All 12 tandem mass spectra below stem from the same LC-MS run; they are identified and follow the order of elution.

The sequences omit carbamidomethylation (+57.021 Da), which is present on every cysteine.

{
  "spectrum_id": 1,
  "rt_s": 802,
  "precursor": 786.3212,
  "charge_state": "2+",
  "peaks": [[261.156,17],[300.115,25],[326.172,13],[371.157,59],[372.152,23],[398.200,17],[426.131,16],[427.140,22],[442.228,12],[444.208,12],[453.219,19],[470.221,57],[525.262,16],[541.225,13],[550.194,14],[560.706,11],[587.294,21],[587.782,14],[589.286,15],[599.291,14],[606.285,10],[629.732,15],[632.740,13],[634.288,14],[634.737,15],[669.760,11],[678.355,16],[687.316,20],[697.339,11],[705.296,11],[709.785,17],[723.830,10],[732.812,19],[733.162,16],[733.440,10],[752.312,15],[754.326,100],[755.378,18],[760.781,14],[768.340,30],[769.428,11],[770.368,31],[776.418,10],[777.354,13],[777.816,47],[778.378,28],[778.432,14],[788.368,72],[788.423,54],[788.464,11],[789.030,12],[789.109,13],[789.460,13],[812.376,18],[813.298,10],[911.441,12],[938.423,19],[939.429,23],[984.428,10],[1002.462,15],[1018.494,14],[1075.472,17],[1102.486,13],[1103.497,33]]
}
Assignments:
  938.423 y8
  1075.472 y9 +H
  426.131 b3 +YM[+15.9949]D
  560.706 b9(2+)
  669.760 b11(2+) +FA
  754.326 prec-CH4SO(2+)
  777.816 prec-NH3(2+)
  939.429 y8 M+1
Interpretation: YM[+15.9949]DAHNENEFASK
Match confidence: probable

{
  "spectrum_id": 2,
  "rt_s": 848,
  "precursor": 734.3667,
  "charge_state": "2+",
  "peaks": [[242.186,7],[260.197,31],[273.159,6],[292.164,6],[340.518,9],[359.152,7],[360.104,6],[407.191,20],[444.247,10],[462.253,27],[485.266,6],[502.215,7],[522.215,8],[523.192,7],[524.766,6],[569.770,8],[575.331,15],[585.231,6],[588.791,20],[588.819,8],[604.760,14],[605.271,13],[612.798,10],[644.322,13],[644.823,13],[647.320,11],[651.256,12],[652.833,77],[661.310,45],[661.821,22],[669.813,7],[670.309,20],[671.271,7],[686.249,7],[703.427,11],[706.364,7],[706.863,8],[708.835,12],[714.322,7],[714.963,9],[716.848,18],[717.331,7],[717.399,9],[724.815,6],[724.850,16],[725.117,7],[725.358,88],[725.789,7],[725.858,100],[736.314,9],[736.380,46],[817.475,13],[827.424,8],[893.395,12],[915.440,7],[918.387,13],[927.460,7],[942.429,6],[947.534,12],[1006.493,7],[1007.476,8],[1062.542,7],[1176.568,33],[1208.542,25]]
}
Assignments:
  260.197 y2 +LK
  462.253 y4 +SD
  575.331 y5 +I
  703.427 y6 +K
  817.475 y7 +N
  1176.568 y10 +DDE
  588.791 y10(2+)
  652.833 y11(2+) +K
  292.164 b2 +YK
  407.191 b3 +D
  522.215 b4 +D
  651.256 b5 +E
  893.395 b7 +NK
  1006.493 b8 +I
  1208.542 b10 +SD
  604.760 b10(2+)
  661.310 b11(2+) +L
  242.186 y2-H2O
  444.247 y4-H2O
  644.322 y11-NH3(2+)
  725.358 prec-H2O(2+)
  725.858 prec-NH3(2+)
  359.152 int. KDD
  360.104 int. DDE
  485.266 int. ENKI
  644.823 y11-NH3(2+) M+1
Interpretation: YKDDENKISDLK
Match confidence: confident

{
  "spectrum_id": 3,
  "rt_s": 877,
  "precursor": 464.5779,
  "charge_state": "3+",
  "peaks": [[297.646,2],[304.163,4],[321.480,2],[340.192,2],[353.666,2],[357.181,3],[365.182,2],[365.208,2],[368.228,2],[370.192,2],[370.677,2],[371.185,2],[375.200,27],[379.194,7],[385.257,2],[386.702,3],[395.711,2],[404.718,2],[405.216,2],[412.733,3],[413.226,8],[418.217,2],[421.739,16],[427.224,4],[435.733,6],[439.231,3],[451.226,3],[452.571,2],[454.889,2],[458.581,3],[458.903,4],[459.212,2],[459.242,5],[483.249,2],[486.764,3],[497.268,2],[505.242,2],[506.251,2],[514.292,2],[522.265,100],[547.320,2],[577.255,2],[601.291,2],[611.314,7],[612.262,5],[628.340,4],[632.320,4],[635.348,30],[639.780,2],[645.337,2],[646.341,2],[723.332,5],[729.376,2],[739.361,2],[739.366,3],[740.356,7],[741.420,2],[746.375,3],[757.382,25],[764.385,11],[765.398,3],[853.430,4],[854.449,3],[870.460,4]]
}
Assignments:
  304.163 y2 +ER
  375.200 y3 +A
  522.265 y4 +F
  635.348 y5 +L
  764.385 y6 +E
  632.320 y10(2+)
  385.257 b3 +KKQ
  514.292 b4 +E
  628.340 b5 +N
  757.382 b6 +E
  379.194 b6(2+)
  870.460 b7 +L
  435.733 b7(2+)
  357.181 y3-H2O
  505.242 y4-NH3
  746.375 y6-H2O
  368.228 b3-NH3
  497.268 b4-NH3
  611.314 b5-NH3
  739.366 b6-H2O
  740.356 b6-NH3
  370.192 b6-H2O(2+)
  370.677 b6-NH3(2+)
  853.430 b7-NH3
  427.224 b7-NH3(2+)
  458.581 prec-H2O(3+)
  458.903 prec-NH3(3+)
  459.242 prec-NH3(3+) M+1
Interpretation: KKQENELFAER
Match confidence: confident

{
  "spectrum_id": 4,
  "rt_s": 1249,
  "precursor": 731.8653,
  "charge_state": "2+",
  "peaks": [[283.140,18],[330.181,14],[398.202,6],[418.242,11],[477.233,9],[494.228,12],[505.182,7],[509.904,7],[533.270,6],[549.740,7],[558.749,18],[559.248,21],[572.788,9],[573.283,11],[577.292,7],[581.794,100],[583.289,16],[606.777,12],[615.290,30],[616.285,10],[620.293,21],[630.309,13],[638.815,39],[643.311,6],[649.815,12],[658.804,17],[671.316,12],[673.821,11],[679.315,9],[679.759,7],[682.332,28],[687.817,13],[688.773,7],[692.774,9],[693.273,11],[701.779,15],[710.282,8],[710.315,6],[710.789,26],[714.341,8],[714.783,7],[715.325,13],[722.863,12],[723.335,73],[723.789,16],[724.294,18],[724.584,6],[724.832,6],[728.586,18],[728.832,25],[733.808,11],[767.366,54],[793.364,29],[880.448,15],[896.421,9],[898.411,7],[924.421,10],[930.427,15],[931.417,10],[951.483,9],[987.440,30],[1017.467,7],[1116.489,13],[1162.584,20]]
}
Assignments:
  418.242 y3 +DRK
  533.270 y4 +D
  620.293 y5 +S
  767.366 y6 +F
  880.448 y7 +L
  951.483 y8 +A
  1162.584 y10 +PN
  581.794 y10(2+)
  638.815 y11(2+) +N
  682.332 y12(2+) +S
  398.202 b4
  583.289 b6 +NA
  572.788 y10-H2O(2+)
  573.283 y10-NH3(2+)
  630.309 y11-NH3(2+)
  673.821 y12-NH3(2+)
  283.140 b3-H2O
  494.228 b5-H2O
  649.815 b12-H2O(2+)
  722.863 prec-H2O(2+)
Interpretation: VSNPNALFSDDRK
Match confidence: confident
Likely interfering peptide: FSIEGHTDNTGSAK [z=2] - b4 477.233, y6 577.292, b6 671.316, y8 793.364, y9 930.427, y10 987.440, y11 1116.489

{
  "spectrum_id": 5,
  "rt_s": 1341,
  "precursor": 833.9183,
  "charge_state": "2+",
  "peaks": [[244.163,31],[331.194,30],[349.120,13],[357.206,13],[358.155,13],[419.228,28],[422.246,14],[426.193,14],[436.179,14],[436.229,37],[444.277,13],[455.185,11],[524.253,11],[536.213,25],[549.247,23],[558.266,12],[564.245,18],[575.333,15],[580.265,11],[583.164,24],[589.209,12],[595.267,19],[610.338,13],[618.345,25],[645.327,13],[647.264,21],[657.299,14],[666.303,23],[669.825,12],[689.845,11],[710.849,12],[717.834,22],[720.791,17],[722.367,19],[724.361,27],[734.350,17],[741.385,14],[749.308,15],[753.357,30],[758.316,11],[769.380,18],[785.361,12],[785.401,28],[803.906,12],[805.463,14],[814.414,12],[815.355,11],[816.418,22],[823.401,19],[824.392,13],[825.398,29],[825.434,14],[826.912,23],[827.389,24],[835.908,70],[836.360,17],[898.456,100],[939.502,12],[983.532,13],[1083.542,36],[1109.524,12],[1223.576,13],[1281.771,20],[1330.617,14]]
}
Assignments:
  244.163 y2 +PK
  331.194 y3 +S
  444.277 y4 +I
  898.456 y8
  1083.542 y10 +NA
  769.380 b8
  1109.524 b11 +PQD
  1223.576 b12 +N
  741.385 a8
  825.398 prec-NH3(2+)
  455.185 int. PQDN
Interpretation: IGGINENAPQDNISPK
Match confidence: probable

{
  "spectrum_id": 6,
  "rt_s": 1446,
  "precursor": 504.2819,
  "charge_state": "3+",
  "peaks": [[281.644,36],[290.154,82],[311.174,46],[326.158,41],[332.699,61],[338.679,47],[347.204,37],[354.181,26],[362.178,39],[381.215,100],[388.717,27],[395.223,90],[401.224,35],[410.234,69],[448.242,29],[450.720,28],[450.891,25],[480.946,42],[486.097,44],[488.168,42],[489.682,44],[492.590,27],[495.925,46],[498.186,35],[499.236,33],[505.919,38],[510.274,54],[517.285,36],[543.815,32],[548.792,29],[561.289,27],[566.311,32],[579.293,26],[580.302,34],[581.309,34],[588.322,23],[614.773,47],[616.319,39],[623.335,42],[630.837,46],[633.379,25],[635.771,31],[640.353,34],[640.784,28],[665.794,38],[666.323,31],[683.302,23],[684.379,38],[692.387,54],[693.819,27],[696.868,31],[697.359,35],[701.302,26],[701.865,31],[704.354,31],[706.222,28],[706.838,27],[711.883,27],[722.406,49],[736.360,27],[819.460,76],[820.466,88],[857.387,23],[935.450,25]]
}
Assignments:
  381.215 y3 +FSK
  623.335 y5 +EI
  722.406 y6 +V
  819.460 y7 +P
  410.234 y7(2+)
  579.293 b5
  290.154 b5(2+)
  692.387 b6 +I
  395.223 b7(2+) +P
  401.224 y7-H2O(2+)
  711.883 y12-NH3(2+)
  561.289 b5-H2O
  281.644 b5-NH3(2+)
  630.837 b11-NH3(2+)
Interpretation: AKNHQIPVEIFSK
Match confidence: probable

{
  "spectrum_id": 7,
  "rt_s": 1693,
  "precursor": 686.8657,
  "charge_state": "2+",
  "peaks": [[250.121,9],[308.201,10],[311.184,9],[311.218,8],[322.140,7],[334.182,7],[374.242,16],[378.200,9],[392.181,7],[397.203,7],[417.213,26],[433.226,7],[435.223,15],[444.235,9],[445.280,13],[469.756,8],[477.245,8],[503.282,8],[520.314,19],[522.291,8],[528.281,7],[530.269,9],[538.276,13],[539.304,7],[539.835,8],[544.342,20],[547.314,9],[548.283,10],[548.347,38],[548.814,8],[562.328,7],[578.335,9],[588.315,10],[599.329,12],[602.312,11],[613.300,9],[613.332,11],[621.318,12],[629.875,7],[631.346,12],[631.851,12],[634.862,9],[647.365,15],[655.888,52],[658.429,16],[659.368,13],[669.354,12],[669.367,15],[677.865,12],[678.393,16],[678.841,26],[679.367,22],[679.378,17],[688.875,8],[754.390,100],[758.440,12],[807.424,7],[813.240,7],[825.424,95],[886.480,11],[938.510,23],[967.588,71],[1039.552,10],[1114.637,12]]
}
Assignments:
  754.390 y6
  825.424 y7 +A
  938.510 y8 +I
  469.756 y8(2+)
  1039.552 y9 +T
  334.182 b3 +IGY
  435.223 b4 +T
  807.424 y7-H2O
  621.318 y11-H2O(2+)
  417.213 b4-H2O
  677.865 prec-H2O(2+)
  322.140 int. GYT
  378.200 int. YTI
  477.245 int. PEHL
Interpretation: IGYTIAPEHLMK
Match confidence: probable

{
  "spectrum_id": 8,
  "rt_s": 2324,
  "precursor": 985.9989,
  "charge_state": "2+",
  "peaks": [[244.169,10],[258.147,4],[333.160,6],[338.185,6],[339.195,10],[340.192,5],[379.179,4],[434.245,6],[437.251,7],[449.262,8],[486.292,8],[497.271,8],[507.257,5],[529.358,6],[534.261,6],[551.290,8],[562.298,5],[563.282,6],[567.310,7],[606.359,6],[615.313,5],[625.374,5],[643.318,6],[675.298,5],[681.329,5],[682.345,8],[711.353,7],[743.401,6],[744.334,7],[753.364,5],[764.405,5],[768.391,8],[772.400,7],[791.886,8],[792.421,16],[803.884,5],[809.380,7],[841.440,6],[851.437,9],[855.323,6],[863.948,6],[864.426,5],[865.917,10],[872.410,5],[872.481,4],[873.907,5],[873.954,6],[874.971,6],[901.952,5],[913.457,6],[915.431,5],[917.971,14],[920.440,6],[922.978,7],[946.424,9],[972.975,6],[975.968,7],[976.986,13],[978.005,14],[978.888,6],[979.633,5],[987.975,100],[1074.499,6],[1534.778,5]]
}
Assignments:
  244.169 y2 +PK
  563.282 y5 +DGF
  1534.778 y13
  873.954 y15(2+) +LV
  338.185 b3 +HSL
  437.251 b4 +V
  551.290 b5 +N
  809.380 b7 +EE
  864.426 b15(2+)
  534.261 b5-NH3
  753.364 b13-H2O(2+)
  976.986 prec-H2O(2+)
Interpretation: HSLVNEEMKNIIDGFPK
Match confidence: probable

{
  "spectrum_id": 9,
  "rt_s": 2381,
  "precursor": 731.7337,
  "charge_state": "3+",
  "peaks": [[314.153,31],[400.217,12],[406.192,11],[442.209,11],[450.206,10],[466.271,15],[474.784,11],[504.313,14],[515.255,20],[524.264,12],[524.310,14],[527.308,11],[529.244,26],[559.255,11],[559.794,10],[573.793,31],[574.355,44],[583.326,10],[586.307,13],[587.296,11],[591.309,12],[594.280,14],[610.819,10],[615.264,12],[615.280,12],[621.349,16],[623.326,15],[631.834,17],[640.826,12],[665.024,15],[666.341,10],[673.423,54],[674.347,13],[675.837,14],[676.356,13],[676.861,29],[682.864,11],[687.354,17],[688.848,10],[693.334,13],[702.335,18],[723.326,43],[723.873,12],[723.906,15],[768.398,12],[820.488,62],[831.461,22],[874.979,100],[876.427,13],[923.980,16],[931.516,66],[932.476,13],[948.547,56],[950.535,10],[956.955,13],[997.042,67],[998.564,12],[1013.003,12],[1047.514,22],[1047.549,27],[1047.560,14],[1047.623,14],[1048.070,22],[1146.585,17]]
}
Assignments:
  574.355 y5
  673.423 y6 +V
  820.488 y7 +F
  948.547 y8 +Q
  474.784 y8(2+)
  1047.623 y9 +V
  524.310 y9(2+)
  831.461 y15(2+)
  874.979 y16(2+) +S
  931.516 y17(2+) +L
  621.349 y17(3+)
  997.042 y18(2+) +M
  1047.560 y19(2+) +T
  1047.514 b10
  524.264 b10(2+)
  1146.585 b11 +V
  573.793 b11(2+)
  623.326 b12(2+) +V
  687.354 b13(2+) +Q
  466.271 y8-NH3(2+)
  314.153 b3-H2O
  515.255 b10-H2O(2+)
  1048.070 y19(2+) M+1
Interpretation: VTMLSGDKTNVVQFVADKLK
Match confidence: confident

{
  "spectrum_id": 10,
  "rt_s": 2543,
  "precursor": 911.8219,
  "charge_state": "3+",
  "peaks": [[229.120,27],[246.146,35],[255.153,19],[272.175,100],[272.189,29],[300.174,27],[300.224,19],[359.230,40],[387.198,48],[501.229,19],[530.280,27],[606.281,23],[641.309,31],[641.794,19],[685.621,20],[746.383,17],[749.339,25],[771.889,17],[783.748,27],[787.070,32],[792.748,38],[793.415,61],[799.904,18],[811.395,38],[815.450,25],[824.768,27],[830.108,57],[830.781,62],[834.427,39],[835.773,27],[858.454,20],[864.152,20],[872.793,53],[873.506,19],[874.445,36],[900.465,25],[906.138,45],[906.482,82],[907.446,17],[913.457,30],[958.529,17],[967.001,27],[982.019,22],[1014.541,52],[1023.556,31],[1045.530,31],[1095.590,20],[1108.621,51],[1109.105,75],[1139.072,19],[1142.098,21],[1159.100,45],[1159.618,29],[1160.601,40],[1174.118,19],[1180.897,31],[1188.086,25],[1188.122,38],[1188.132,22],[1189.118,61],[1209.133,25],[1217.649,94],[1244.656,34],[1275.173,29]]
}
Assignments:
  246.146 y2 +QV
  359.230 y3 +I
  1023.556 y19(2+)
  1108.621 y21(2+) +GI
  1174.118 y22(2+) +M
  1217.649 y23(2+) +S
  300.174 b2 +WI
  387.198 b3 +S
  641.309 b12(2+)
  746.383 b14(2+) +PI
  874.445 b16(2+) +QK
  1188.122 b22(2+)
  1244.656 b23(2+) +I
  229.120 y2-NH3
  1014.541 y19-H2O(2+)
  1209.133 y23-NH3(2+)
  272.175 a2
  906.138 prec-NH3(3+)
Interpretation: WISMGIEAANHAPIQKPFNLGVIQV
Match confidence: probable

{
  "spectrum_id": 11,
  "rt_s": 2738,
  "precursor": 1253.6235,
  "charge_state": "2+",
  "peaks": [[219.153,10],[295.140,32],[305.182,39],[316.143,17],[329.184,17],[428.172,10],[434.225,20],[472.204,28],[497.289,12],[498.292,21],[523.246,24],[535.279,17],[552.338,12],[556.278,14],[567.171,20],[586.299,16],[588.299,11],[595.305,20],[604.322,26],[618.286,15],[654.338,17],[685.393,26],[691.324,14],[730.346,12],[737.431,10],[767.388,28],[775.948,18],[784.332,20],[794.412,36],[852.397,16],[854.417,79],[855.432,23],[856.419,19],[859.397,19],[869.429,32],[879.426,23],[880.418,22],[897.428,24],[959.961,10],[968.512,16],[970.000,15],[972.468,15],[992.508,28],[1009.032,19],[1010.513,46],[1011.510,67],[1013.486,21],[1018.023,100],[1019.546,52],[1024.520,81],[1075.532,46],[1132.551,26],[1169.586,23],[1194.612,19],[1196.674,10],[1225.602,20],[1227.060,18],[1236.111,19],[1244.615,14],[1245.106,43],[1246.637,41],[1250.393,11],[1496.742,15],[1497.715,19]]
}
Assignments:
  305.182 y3 +SAK
  434.225 y4 +E
  604.322 y6 +GI
  767.388 y7 +Y
  854.417 y8 +S
  1024.520 y10 +GI
  1496.742 y14
  1018.023 y19(2+)
  1075.532 y20(2+) +D
  472.204 b5
  784.332 b8 +PNT
  897.428 b9 +L
  1010.513 b10 +I
  1009.032 y19-H2O(2+)
  879.426 b9-H2O
  880.418 b9-NH3
  992.508 b10-H2O
  869.429 a9
  1244.615 prec-H2O(2+)
  1245.106 prec-NH3(2+)
  428.172 int. DPNT
Interpretation: GGEIDPNTLISAWQGISYGIESAK
Match confidence: probable

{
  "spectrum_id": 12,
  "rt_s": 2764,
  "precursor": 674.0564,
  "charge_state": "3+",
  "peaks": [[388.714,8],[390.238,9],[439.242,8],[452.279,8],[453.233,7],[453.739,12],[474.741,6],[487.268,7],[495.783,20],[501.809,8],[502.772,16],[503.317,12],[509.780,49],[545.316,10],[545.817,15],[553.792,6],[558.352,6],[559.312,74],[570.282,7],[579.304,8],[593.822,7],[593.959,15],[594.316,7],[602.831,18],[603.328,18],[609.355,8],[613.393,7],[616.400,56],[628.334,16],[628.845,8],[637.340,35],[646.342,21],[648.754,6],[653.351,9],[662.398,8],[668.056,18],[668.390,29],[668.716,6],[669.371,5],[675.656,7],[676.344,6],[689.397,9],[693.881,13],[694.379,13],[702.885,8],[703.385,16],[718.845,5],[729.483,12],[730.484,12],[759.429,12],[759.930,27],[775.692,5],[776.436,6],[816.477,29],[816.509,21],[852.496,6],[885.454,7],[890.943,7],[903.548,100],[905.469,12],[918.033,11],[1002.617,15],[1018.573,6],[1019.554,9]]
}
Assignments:
  390.238 y4
  503.317 y5 +L
  616.400 y6 +I
  729.483 y7 +L
  816.509 y8 +S
  903.548 y9 +S
  452.279 y9(2+)
  1002.617 y10 +V
  501.809 y10(2+)
  558.352 y11(2+) +L
  918.033 y17(2+)
  776.436 b7
  388.714 b7(2+)
  905.469 b8 +E
  453.233 b8(2+)
  1018.573 b9 +L
  509.780 b9(2+)
  559.312 b10(2+) +V
  602.831 b11(2+) +S
  646.342 b12(2+) +S
  702.885 b13(2+) +L
  759.429 b14(2+) +I
  593.822 b11-H2O(2+)
  594.316 b11-NH3(2+)
  637.340 b12-H2O(2+)
  693.881 b13-H2O(2+)
  694.379 b13-NH3(2+)
  668.056 prec-H2O(3+)
  668.390 prec-NH3(3+)
  603.328 b11(2+) M+1
Interpretation: GKSDKFIELVSSLILATAK
Match confidence: confident

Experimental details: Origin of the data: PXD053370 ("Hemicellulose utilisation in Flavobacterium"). The sample derives from Flavobacterium sp. F52. Sample details: strain: DSM2064 (UW101); material: whole cells; medium: minimal A medium with glucose. Protease: trypsin. MS used: Orbitrap Fusion.